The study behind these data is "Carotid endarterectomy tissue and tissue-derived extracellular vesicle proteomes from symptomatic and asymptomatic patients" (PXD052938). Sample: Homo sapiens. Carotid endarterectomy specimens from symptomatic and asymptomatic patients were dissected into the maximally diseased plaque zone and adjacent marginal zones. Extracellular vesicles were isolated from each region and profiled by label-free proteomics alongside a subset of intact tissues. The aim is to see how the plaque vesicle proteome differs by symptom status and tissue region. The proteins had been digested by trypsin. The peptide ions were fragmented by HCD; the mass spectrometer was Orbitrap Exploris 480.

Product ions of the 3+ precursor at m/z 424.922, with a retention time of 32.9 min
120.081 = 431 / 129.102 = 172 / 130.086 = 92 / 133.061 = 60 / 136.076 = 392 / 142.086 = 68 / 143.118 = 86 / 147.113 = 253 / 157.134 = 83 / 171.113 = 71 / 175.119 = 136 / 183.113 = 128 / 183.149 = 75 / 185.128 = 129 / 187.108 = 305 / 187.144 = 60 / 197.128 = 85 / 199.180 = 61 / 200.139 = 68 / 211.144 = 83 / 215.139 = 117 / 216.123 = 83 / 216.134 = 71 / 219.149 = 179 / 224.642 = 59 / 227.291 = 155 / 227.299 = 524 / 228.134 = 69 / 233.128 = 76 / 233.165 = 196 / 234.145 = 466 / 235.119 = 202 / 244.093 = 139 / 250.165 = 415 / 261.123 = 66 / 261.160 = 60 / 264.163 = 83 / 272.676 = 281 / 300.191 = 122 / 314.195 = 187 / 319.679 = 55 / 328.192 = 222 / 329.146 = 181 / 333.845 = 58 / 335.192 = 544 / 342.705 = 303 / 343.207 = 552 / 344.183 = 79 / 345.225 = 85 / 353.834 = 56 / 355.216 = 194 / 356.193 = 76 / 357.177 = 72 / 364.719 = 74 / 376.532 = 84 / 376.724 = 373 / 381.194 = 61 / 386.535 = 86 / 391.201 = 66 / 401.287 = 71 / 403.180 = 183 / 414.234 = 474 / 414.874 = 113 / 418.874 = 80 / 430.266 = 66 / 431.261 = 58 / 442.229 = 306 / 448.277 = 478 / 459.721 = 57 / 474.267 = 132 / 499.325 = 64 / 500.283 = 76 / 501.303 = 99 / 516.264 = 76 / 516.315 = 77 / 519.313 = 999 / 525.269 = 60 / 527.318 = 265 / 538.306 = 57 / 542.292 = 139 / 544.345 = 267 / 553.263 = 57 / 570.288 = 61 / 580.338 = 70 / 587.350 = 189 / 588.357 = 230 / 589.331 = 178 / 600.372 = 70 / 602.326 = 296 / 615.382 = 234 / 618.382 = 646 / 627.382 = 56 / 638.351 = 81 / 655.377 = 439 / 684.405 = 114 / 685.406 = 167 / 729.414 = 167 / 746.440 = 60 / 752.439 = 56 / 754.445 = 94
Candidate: IK(cm)NLQVALTSK (0.75)
Neutral mass: 1271.744 Da
Labelled peaks:
ion	m/z
y1 +K	147.113
y2 +S	234.145
y3 +T	335.192
y4 +L	448.277
y4(2+)	224.642
y5 +A	519.313
y6 +V	618.382
y7 +Q	746.440
y8(2+) +L	430.266
y10(2+) +K(cm)N	580.338
b2 +IK(cm)	300.191
b3 +N	414.234
b4 +L	527.318
b4(2+)	264.163
b5 +Q	655.377
b5(2+)	328.192
b6 +V	754.445
y1-H2O	129.102
y1-NH3	130.086
y2-H2O	216.134
y5-H2O	501.303
y6-H2O	600.372
y7-NH3	729.414
y7-H2O(2+)	364.719
b2-NH3(2+)	142.086
b5-NH3	638.351
b5-NH3(2+)	319.679
a4	499.325
a5	627.382
internal NLQ	356.193
internal K(cm)NLQ	542.292